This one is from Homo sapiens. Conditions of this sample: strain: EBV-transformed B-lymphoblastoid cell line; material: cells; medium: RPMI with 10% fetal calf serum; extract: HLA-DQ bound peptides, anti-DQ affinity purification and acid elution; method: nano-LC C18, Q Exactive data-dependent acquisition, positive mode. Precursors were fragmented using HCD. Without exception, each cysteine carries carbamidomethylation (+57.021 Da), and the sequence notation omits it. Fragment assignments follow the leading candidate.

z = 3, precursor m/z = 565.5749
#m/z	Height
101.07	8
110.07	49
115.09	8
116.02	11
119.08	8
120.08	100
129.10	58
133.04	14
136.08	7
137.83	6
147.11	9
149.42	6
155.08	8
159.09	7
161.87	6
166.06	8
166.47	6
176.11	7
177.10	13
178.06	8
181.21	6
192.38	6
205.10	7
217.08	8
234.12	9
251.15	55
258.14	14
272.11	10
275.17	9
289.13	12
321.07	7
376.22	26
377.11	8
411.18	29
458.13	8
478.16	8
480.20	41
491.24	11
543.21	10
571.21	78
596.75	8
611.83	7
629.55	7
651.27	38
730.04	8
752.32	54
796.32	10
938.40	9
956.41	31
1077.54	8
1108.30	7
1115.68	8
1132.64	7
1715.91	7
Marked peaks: Q immonium 101.07 | H immonium 110.07 | F immonium 120.08 | y1-H2O 129.10 | C(cam) immonium 133.04 | y1 147.11 | int(GF-CO) 177.10 | int(GF) 205.10 | int(DT) 217.08 | b2 251.15 | y2-NH3 258.14 | y2 275.17 | int(CC) 321.07 | y3 376.22 | int(TCD) 377.11 | b3 411.18 | int(HCC) 458.13 | int(TCDT) 478.16 | y4 491.24 | a4 543.21 | b4 571.21 | y5 651.27 | y6 752.32 | b7 796.32 | y8-H2O 938.40 | y8 956.41
Peptide candidates: {"IHCCPAGFTCDTQK": 0.99}
Mods: only the fixed ones; Monoisotopic mass: 1693.7011 Da; Share of listed intensity explained: 73%; Bonds covered: 11 of 13; Residues the ladder does not order: I1-H2, P5-A6